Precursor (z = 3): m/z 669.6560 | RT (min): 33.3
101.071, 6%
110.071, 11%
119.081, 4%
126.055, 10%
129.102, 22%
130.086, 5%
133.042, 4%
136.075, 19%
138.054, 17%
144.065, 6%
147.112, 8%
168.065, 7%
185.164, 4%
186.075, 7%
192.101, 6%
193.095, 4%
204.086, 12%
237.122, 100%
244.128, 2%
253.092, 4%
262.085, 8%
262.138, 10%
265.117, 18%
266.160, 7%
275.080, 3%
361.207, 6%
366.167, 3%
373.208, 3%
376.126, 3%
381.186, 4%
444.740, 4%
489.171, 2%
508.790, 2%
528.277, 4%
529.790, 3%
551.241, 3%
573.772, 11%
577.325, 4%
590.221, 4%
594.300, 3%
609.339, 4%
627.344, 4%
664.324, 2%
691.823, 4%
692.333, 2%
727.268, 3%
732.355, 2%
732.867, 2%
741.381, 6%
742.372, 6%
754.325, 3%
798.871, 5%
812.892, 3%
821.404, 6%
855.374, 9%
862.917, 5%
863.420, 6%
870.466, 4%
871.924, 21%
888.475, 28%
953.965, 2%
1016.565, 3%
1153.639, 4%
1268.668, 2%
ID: TYTC(+57.02)NVDHKPSNTKVDK
Estimated confidence: almost certain
Modified residues: carbamidomethylation on C4; Calculated mass: 2005.9527 Da; Cleavages seen: 10 of 16; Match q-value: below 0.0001; Neutral mass: 2005.946 Da
Fragment matches: Imm-H = 110.071; y1-H2O+ = 129.102; y1-NH3+ = 130.086; Imm-C(cam) = 133.042; Imm-Y = 136.075; y1+ = 147.112; a2+ = 237.122; y2-H2O+ = 244.128; DH internal = 253.092; TC(+57.02) internal = 262.085; y2+ = 262.138; b2+ = 265.117; HK internal = 266.160; C(+57.02)N internal = 275.080; y3+ = 361.207; b3+ = 366.167; TC(+57.02)N internal = 376.126; DHK internal = 381.186; y8++ = 444.740; C(+57.02)NVD internal = 489.171; y9++ = 508.790; PSNTK internal = 528.277; b9-H2O++ = 551.241; y10++ = 577.325; PSNTKV internal = 627.344; y13-NH3++ = 732.867; y13++ = 741.381; y14-NH3++ = 812.892; y14++ = 821.404; y15-H2O++ = 862.917; y15-NH3++ = 863.420; y8-H2O+ = 870.466; y15++ = 871.924; y8+ = 888.475; y9+ = 1016.565; y10+ = 1153.639; y11+ = 1268.668

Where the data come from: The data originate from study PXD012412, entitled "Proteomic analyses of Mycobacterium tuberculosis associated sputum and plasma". Organisms in this study: Mycobacterium tuberculosis and Homo sapiens. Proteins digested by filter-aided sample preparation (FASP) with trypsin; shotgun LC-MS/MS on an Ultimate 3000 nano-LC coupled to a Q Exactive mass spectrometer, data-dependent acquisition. Proteins were cut into peptides with trypsin. Setup: Q Exactive, HCD.